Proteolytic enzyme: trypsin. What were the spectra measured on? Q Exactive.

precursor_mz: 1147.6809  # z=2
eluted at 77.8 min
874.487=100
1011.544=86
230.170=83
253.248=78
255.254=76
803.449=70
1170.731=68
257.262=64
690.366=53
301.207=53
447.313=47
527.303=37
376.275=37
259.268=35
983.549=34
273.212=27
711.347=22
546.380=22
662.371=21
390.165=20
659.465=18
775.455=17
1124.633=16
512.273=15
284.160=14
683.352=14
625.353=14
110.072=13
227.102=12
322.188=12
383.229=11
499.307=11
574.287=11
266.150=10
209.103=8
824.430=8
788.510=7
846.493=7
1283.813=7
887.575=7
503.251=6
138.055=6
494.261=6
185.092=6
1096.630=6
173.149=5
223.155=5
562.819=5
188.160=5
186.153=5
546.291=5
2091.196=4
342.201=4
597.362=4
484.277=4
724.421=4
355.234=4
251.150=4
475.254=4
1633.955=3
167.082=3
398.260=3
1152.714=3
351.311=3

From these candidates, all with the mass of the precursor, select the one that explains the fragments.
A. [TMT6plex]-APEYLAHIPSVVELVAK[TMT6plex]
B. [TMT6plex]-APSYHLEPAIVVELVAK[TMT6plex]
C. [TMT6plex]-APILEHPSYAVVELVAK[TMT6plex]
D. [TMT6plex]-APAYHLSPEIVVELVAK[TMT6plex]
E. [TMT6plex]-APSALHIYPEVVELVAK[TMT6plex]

A

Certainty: almost certain
Matched peaks: {"376.28": "y1 +K[TMT6plex]", "447.31": "y2 +A", "546.38": "y3 +V", "659.47": "y4 +L", "788.51": "y5 +E", "887.58": "y6 +V", "1170.73": "y9 +PSV", "1283.81": "y10 +I", "301.21": "b1 +[TMT6plex]-A", "398.26": "b2 +P", "527.30": "b3 +E", "690.37": "b4 +Y", "803.45": "b5 +L", "874.49": "b6 +A", "1011.54": "b7 +H", "1124.63": "b8 +I", "562.82": "b8(2+)", "1152.71": "y9-H2O", "273.21": "a1", "499.31": "a3", "662.37": "a4", "775.46": "a5", "846.49": "a6", "983.55": "a7", "1096.63": "a8", "167.08": "int(PS-H2O)", "185.09": "int(PS)", "209.10": "int(AH)", "223.16": "int(HI-CO)", "227.10": "int(PE)", "251.15": "int(HI)", "266.15": "int(PSV-H2O)", "284.16": "int(PSV)", "322.19": "int(LAH)", "342.20": "int(VEL)", "383.23": "int(PSVV)", "390.17": "int(PEY)", "503.25": "int(PEYL)", "512.27": "int(PSVVE)", "574.29": "int(PEYLA)", "625.35": "int(PSVVEL)", "711.35": "int(PEYLAH)", "110.07": "imm H", "230.17": "whole tag"}